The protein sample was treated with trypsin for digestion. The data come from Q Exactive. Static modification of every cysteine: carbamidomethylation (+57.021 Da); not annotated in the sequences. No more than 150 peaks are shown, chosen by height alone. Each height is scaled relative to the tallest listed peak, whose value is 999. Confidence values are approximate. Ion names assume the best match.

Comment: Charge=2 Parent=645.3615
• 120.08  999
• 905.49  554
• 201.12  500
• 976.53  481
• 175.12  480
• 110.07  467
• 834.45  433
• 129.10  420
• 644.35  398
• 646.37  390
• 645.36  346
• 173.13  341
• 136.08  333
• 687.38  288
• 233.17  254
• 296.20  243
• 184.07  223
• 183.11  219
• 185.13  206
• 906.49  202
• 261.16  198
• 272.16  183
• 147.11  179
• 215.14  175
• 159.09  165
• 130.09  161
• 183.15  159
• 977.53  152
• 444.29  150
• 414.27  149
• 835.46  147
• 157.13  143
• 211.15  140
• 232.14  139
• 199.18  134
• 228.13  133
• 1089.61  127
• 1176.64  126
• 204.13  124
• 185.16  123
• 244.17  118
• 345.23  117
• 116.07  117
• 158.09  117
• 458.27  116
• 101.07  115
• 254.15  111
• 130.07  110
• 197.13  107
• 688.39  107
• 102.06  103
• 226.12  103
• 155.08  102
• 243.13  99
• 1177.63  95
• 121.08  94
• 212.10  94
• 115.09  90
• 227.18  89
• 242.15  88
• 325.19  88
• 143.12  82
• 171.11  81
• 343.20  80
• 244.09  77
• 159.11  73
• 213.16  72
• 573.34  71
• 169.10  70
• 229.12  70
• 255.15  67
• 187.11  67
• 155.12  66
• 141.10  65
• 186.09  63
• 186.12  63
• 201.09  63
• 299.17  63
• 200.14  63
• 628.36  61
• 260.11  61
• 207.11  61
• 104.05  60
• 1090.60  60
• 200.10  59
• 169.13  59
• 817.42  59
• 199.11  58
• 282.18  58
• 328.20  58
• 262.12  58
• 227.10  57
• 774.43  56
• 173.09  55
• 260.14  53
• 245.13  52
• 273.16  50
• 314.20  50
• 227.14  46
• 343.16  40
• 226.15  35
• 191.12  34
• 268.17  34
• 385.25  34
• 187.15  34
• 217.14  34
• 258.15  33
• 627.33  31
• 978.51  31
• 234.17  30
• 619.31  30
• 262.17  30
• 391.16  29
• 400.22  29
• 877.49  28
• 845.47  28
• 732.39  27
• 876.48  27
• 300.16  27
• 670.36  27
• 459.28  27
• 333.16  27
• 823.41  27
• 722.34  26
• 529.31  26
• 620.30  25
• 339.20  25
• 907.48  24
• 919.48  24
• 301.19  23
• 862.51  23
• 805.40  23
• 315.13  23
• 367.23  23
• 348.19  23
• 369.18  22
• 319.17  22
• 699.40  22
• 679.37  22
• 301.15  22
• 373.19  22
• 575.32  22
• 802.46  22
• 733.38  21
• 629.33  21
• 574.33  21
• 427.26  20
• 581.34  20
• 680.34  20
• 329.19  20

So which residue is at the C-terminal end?
The residue is arginine (R).

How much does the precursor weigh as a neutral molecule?
A neutral mass of 1288.708 Da follows from (m/z − 1.00728) × 2.

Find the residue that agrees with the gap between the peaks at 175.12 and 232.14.
A residue mass of 57.02, that of glycine (G), matches the observed gap of 57.02.

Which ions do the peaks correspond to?
102.06 immonium E, 120.08 immonium F, 121.08 immonium F 13C, 143.12 int. LG-CO, 157.13 int. LA-CO, 158.09 y1-NH3+, 171.11 int. LG, 173.13 a2+, 175.12 y1+, 183.11 b2-H2O+, 185.13 int. LA, 185.16 int. VL-CO, 201.12 b2+, 213.16 int. VL, 229.12 int. EV, 232.14 y2+, 244.09 int. NE, 254.15 int. SLA-H2O, 262.12 int. FN, 272.16 int. SLA, 273.16 int. SLA 13C, 296.20 b3-H2O+, 314.20 b3+, 328.20 y3-NH3+, 333.16 int. AFN, 343.16 int. NEV, 343.20 int. SLAA, 345.23 y3+, 367.23 b4-H2O+, 385.25 b4+, 391.16 int. FNE, 427.26 y4-NH3+, 444.29 y4+, 573.34 y5+, 670.36 y6-NH3+, 687.38 y6+, 688.39 y6+ 13C, 817.42 y7-NH3+, 834.45 y7+, 835.46 y7+ 13C, 905.49 y8+, 906.49 y8+ 13C, 976.53 y9+, 977.53 y9+ 13C, 1089.61 y10+, 1176.64 y11+

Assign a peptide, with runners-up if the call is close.
ISLAAFNEVLGR, very high

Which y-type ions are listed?
y1, y2, y3, y4, y5, y6, y7, y8, y9, y10 and y11.